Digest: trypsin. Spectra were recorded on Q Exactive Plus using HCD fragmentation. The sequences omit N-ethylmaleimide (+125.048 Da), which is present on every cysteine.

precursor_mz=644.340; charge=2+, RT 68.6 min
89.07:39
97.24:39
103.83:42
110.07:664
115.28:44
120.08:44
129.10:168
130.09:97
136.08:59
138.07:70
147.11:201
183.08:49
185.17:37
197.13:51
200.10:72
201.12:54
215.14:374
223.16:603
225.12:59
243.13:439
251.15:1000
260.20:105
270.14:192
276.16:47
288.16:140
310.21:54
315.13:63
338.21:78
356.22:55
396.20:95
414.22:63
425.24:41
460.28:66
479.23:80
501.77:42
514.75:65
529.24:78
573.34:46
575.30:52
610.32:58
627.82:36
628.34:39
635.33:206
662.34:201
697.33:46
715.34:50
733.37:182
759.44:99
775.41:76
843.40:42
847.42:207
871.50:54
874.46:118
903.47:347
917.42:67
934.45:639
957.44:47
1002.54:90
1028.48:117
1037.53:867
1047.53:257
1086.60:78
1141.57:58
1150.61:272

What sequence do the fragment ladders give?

Neutral mass 1286.665 Da (precursor m/z 644.340, 2+).

y ions read from the C-terminal end; the starting point is water plus a proton (19.018):
y1 147.11: +128.09 = K
y2 260.20: +113.09 = L/I
y ion 573.34: +313.14 = an unresolved gap
y ion 759.44: +186.10 = a gap, perhaps S + V
y ion 874.46: +115.02 = D
y ion 1037.53: +163.07 = Y
y ion 1150.61: +113.08 = L/I
The last y ion falls 137.06 short of MH+, which corresponds to H

b ladder as read from the N-terminus, with a proton (1.007) as the base:
b2 251.15: +250.14 = a gap, perhaps H + L/I
b3 414.22: +163.07 = Y
b4 529.24: +115.02 = D
b6 715.34: +186.10 = a gap, perhaps S + V
b7 843.40: +128.06 = Q
b8 957.44: +114.04 = N
b9 1028.48: +71.04 = A
b10 1141.57: +113.09 = L/I
Interval from the last b ion to the full peptide (MH+ less H2O): 128.09 = K

Combined: HLYD<186.10>QNALK. These steps give only the mass of each gap. I and L are not distinguished.

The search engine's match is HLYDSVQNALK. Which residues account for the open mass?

SV weighs 186.100, for the gap of 186.10.
The peptide's calculated mass is 1286.662 Da.

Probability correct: 0.99
Fragment annotation: 251.15 = b2; 1037.53 = y9; 110.07 = immonium H; 223.16 = a2; 1150.61 = y10; 635.33 = parent-H2O^2; 147.11 = y1; 129.10 = y1-H2O; 874.46 = y8; 1028.48 = b9; 260.20 = y2; 759.44 = y7; 130.09 = y1-NH3; 396.20 = b3-H2O; 479.23 = b8^2; 529.24 = b4; 514.75 = b9^2; 414.22 = b3; 136.08 = immonium Y; 1141.57 = b10; 715.34 = b6; 957.44 = b8; 697.33 = b6-H2O; 573.34 = y5; 843.40 = b7